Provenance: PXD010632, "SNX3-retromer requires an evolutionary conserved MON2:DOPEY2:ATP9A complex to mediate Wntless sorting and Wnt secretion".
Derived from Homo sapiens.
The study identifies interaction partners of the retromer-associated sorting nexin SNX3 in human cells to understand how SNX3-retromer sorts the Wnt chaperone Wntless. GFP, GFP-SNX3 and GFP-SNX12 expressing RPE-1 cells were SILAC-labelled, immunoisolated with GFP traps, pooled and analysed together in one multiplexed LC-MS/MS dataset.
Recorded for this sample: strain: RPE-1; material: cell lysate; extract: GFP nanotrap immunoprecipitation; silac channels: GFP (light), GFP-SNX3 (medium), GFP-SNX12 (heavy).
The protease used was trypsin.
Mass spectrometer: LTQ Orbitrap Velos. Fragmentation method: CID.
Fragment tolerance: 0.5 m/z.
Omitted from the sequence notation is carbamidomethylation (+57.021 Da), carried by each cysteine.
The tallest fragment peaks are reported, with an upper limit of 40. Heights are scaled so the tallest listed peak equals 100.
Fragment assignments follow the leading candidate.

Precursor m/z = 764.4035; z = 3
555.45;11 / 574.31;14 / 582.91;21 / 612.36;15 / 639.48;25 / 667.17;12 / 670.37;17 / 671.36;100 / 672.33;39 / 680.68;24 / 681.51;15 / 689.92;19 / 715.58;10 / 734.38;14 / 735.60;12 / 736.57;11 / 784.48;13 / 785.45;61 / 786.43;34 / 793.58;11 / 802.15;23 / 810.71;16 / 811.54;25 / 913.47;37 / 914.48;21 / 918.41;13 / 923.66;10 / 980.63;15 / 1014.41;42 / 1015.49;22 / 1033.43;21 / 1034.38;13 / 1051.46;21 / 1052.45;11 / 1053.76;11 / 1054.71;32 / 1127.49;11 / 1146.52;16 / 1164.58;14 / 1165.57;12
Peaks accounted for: y4+ at 574.31, y5+ at 671.36, y6+ at 785.45, y7+ at 913.47, y8+ at 1014.41, y9+ at 1127.49, b9+ at 1051.46, b10+ at 1164.58, b10++ at 582.91, b11++ at 639.48, b12++ at 689.92, b17++ at 980.63, b6-H2O+ at 734.38, y5+ isotope at 672.33, y6+ isotope at 786.43, y7+ isotope at 914.48, y8+ isotope at 1015.49, b9+ isotope at 1052.45, b10+ isotope at 1165.57
Best candidate: EPLR(+10.01)MDLADLLTQNPELFR(+10.01) 0.99
Elemental formula: C88[13C]12H163N19[15N]8O31S
Theoretical neutral mass: 2290.1894 Da
Share of listed intensity explained: 62%
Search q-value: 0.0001
Residues the ladder does not order: E1-D9, E16-L17, F18-R19